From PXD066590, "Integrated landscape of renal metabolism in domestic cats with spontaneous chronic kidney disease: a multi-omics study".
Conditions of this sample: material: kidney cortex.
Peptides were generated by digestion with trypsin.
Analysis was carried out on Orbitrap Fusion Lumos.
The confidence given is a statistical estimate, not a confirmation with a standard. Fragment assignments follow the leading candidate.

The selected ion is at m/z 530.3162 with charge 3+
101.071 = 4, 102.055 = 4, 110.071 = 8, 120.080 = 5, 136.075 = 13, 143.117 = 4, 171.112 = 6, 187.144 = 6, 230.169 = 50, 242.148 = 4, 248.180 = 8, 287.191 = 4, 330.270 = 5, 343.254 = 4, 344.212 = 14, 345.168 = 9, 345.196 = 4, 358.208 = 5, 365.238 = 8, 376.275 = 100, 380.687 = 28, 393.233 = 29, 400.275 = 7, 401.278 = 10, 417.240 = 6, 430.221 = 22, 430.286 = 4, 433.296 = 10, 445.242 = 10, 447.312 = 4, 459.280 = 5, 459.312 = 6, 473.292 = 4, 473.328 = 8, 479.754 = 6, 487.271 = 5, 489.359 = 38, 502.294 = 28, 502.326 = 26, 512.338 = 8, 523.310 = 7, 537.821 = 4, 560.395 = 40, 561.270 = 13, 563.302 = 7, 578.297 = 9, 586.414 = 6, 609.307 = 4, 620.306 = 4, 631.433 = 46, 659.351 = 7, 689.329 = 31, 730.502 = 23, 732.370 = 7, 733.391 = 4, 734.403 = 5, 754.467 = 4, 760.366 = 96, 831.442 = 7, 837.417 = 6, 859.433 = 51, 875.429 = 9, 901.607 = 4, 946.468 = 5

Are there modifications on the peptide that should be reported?
Yes. To report: a TMT 6/10/11-plex tag on the N-terminus and a TMT 6/10/11-plex tag on K11.

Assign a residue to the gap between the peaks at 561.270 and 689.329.
A difference of 128.059 is observed; it matches glutamine (Q), residue mass 128.059.

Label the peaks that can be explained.
376.275 -> y1 | 489.359 -> y2 | 560.395 -> y3 | 631.433 -> y4 | 730.502 -> y5 | 345.196 -> b1 | 561.270 -> b3 | 689.329 -> b4 | 760.366 -> b5 | 859.433 -> b6 | 732.370 -> a5 | 831.442 -> a6 | 143.117 -> AV-CO internal | 171.112 -> AV internal | 242.148 -> VAA internal | 101.071 -> imm. Q | 230.169 -> intact tag

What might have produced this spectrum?
1. (tmt)-DTDQAVVAALK(tmt) - 99%

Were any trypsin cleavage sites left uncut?
It has none.